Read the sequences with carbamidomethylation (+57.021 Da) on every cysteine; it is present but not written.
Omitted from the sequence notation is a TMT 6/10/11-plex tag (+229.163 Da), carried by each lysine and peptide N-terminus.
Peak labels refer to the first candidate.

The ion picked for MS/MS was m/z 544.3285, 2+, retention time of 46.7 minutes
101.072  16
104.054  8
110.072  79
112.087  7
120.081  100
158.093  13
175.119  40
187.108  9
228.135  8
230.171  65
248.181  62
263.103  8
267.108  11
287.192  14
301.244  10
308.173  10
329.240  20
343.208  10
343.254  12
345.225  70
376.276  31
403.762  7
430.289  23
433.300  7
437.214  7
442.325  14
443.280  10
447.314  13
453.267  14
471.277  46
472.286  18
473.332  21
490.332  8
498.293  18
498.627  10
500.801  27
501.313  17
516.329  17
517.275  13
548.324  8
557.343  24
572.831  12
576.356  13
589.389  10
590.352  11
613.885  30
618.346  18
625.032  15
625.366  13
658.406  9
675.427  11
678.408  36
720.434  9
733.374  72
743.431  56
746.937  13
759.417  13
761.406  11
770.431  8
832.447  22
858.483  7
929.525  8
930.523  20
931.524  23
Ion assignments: 175.119 [y1 +R], 345.225 [y3 +LG], 759.417 [y6 +LWD], 329.240 [b1 +V], 442.325 [b2 +L], 743.431 [b4 +WD], 158.093 [y1-NH3], 301.244 [a1], 112.087 [Imm-R-NH3], 230.171 [tag ion]
Matches:
  VLWDLGR (prob. 85%)
  another sequence or form (prob. 15%)
Modified residues: only the fixed ones; Monoisotopic mass: 1086.6389 Da; Precursor mass error: +3.3 ppm; Share of listed intensity explained: 22%; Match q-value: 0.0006; From protein: Kelch repeat and BTB (POZ) domain containing 2 (Predicted), isoform CRA_a (Kbtbd2, A6K117); Position in protein: 571-577; Species: Rattus norvegicus

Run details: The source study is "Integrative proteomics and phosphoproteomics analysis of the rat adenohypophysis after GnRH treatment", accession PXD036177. The sample was sourced from Rattus norvegicus. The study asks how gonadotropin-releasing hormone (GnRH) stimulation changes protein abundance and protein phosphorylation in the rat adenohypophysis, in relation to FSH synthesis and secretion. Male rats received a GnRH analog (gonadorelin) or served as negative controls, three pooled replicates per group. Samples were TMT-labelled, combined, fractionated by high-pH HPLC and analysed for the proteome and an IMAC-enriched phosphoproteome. Recorded for this sample: material: adenohypophysis; multiplexed conditions: negative control and GnRH (gonadorelin) treated. The protein sample was treated with trypsin for digestion. The spectra come from Q Exactive HF, and fragmentation was by HCD.